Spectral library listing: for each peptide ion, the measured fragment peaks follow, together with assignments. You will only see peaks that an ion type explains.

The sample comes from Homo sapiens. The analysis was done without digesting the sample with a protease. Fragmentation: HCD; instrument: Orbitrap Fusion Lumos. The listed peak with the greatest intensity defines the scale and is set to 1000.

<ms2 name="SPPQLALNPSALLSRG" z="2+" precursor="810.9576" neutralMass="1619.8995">
<peak_mz>157.097 185.092 226.118 264.134 282.145 323.171 339.202 410.203 410.239 436.255 523.287 576.313 594.326 707.406 718.911 767.440 767.942 800.463 804.428 914.504 1027.590 1098.627 1211.708 1339.770 1436.822</peak_mz>
<rel_int>623 383 234 100 86 90 101 183 85 77 173 107 144 99 78 433 502 792 85 604 652 827 337 174 1000</rel_int>
<label>"a2" "b2" "int PQ" "b3-H2O" "b3" "int PPQ" "int PQL" "b4" "int PQLA" "int PPQL" "b5" "b6-H2O" "b6" "b7" "y14^2" "y15^2" "y15^2+i" "y8" "b8-NH3" "y9" "y10" "y11" "y12" "y13" "y14"</label>
</ms2>
Match probability: 0.99

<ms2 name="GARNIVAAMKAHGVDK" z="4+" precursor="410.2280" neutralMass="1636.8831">
<peak_mz>110.071 115.086 129.102 130.086 143.081 147.113 260.142 262.139 285.166 365.192 371.214 377.714 399.209 418.229 443.233 478.752 484.298 512.294 514.270 555.289 608.314 611.362 626.325 754.420 885.461</peak_mz>
<rel_int>105 126 662 107 65 137 83 227 75 59 80 116 615 228 215 190 542 1000 457 224 105 114 409 284 148</rel_int>
<label>"H immonium" "int AA-CO" "y1-H2O" "y1-NH3" "int AA" "y1" "int MK" "y2" "b3" "int AHGV" "a4" "y7^2" "b4" "y4" "y8^2" "y9^2" "a5" "b5" "y10^2" "y5" "y6-H2O" "b6" "y6" "y7" "y8"</label>
</ms2>
Match probability: 0.99